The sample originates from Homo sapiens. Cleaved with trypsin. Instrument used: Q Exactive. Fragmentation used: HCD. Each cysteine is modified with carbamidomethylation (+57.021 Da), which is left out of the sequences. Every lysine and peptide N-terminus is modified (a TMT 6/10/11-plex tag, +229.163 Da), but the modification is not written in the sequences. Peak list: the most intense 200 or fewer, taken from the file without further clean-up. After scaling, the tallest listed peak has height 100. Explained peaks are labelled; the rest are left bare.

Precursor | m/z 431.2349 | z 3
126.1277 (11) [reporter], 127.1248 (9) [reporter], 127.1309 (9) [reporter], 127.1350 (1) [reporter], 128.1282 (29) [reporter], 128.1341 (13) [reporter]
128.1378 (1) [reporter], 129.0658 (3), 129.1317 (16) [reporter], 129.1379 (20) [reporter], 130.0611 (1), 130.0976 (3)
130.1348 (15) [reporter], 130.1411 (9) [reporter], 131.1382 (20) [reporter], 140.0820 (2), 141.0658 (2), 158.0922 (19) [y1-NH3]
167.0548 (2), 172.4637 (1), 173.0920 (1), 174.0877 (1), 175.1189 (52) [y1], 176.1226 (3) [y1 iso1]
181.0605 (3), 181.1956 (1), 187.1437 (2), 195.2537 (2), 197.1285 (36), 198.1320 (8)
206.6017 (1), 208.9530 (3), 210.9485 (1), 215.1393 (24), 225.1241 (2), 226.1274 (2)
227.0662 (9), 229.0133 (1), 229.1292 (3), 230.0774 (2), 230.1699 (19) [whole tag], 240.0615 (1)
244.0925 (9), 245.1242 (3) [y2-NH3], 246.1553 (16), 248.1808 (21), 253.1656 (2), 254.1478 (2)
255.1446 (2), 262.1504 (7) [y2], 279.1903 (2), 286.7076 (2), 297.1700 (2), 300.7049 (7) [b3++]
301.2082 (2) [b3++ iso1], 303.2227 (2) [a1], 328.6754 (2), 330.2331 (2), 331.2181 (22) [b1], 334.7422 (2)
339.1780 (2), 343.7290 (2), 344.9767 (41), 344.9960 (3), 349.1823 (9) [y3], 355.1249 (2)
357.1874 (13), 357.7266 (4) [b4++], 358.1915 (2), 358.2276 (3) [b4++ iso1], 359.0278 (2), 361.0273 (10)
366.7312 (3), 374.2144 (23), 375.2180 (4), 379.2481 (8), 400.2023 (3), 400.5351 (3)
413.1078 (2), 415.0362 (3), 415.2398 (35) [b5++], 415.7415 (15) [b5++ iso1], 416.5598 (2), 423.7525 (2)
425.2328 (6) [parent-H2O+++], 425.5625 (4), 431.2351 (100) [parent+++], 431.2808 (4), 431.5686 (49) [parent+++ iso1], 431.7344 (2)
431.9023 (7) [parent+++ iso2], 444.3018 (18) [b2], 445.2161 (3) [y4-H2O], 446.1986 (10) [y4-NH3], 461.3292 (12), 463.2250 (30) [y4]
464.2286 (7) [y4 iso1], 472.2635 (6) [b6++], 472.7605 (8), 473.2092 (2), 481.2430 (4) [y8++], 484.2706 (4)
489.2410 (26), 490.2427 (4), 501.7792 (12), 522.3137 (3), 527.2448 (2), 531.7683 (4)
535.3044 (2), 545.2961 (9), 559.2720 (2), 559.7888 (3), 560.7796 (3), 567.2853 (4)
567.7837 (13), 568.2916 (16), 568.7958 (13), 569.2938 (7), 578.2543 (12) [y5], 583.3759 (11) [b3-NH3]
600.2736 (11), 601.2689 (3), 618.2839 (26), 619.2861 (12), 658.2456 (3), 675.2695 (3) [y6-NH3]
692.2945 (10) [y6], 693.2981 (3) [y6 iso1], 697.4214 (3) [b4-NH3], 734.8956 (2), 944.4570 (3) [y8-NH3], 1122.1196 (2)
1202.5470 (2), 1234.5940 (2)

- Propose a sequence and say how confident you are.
  TLRNDNSSR
Confidence: strong
Runners-up: -

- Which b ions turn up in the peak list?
  b1, b2, b3, b4, b5 and b6.

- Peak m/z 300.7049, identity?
  mz=300.7049; ion=b3++; description=the first 3 residues (TLR), charge 2+

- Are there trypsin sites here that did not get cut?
  Number missed: 1, directly after R3.

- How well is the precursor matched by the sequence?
  The error is -1.1 ppm relative to the theoretical m/z of 431.2354.